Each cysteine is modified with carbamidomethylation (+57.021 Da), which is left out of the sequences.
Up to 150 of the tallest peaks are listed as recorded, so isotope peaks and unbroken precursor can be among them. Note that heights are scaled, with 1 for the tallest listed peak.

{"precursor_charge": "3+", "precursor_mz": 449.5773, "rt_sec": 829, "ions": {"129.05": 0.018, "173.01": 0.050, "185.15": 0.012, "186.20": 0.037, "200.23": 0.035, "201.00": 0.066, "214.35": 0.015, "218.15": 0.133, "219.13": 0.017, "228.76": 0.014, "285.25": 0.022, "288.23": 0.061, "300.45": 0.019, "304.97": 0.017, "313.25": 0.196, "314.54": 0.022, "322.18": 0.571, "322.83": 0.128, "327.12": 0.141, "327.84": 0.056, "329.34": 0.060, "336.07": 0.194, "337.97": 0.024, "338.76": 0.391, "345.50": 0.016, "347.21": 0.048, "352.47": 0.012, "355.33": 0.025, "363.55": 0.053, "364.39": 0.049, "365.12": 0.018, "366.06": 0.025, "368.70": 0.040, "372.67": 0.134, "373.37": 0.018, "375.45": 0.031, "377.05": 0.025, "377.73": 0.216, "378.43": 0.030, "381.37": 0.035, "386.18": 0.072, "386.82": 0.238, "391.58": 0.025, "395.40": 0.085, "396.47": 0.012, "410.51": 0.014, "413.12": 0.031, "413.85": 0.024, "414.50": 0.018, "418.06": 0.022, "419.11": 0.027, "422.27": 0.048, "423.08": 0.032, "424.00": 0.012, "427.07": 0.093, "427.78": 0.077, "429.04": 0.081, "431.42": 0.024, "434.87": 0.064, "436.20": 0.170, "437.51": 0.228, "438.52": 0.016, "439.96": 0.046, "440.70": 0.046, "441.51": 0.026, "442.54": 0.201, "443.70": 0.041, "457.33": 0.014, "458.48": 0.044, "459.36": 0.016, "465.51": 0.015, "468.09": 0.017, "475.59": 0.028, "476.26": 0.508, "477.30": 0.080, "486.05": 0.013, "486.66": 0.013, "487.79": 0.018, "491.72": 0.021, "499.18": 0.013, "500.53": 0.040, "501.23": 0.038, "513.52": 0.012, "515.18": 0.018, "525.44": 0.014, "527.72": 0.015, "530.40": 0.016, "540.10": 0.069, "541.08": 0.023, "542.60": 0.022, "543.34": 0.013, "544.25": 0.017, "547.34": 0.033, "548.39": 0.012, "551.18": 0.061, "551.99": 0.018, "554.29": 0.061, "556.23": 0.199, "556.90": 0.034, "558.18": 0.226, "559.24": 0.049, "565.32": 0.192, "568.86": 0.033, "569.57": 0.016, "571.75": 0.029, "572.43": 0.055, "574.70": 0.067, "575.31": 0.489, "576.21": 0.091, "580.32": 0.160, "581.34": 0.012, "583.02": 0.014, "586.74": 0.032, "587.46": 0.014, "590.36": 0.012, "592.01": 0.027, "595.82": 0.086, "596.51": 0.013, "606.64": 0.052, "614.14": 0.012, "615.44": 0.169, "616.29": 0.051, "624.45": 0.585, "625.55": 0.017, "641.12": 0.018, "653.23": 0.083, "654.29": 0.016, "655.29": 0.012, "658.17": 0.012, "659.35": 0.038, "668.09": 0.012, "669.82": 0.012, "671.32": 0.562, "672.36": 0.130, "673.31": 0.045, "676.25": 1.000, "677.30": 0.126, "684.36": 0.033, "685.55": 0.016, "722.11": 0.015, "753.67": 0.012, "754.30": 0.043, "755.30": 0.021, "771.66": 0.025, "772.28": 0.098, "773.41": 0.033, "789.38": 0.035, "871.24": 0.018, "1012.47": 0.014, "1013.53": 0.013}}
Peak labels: [(218.15, "y(2) +AK"), (347.21, "y(3) +E"), (476.26, "y(4) +E"), (575.31, "y(5) +V"), (676.25, "y(6) +T"), (338.76, "y(6)(2+)"), (789.38, "y(7) +I"), (395.40, "y(7)(2+)"), (595.82, "y(11)(2+)"), (624.45, "y(12)(2+) +G"), (285.25, "b(3) +VGK"), (558.18, "b(6) +DGT"), (671.32, "b(7) +I"), (336.07, "b(7)(2+)"), (772.28, "b(8) +T"), (386.82, "b(8)(2+)"), (436.20, "b(9)(2+) +V"), (565.32, "b(11)(2+) +EE"), (615.44, "y(12)-18(2+)"), (327.12, "b(7)-18(2+)"), (377.73, "b(8)-18(2+)"), (556.23, "b(11)-18(2+)"), (477.30, "y(4) 13C"), (559.24, "b(6) 13C"), (576.21, "y(5) 13C"), (672.36, "b(7) 13C"), (677.30, "y(6) 13C"), (773.41, "b(8) 13C")]
Interpretation: VGKDGTITVEEAK (confidence 0.99)
Theoretical neutral mass: 1345.7089 Da; Explained intensity: 56%; Source protein: Chaperonin GroEL (groEL, B2UKV8); Residues: 168-180; Taxon: Akkermansia muciniphila; Precursor neutral mass: 1345.710 Da; Order not shown by the fragments: D4-T6, A12-K13

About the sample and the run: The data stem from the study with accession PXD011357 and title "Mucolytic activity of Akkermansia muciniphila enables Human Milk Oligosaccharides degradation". The biological source of the sample is Akkermansia muciniphila ATCC BAA-835. The sample: strain: Muc T (ATCC BAA-835); material: cells; genotype: wild type; medium: basal medium with 0.5% purified mucin; time: 15 h. Enzyme used for proteolysis: trypsin. Note that the data were acquired on LTQ Orbitrap with CID fragmentation. Low-resolution MS/MS; allow 0.5 m/z on fragment masses.